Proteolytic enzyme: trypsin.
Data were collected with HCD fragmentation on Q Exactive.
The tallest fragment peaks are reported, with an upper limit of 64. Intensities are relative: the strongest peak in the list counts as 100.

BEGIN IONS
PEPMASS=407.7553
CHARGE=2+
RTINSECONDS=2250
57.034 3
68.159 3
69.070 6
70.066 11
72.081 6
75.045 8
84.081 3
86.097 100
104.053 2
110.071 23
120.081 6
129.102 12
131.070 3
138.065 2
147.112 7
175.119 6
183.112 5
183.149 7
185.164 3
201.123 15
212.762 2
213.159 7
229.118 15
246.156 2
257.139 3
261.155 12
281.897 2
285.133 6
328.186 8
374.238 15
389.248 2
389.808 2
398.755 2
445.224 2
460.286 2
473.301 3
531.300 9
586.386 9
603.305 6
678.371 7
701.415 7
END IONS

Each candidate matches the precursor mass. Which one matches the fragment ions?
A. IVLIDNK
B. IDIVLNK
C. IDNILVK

Result: B, IDIVLNK.

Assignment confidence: 0.95
Fragment annotation: imm. L/I 86.097; a2 201.123; b2 229.118; y3 374.238; y2 261.155; y1-H2O 129.102; y5 586.386; internal DIV 328.186; y6 701.415; internal IV 213.159; y1 147.112; imm. V 72.081; y4 473.301; internal IV-CO 185.164; imm. K-NH3 84.081; precursor-H2O++ 398.755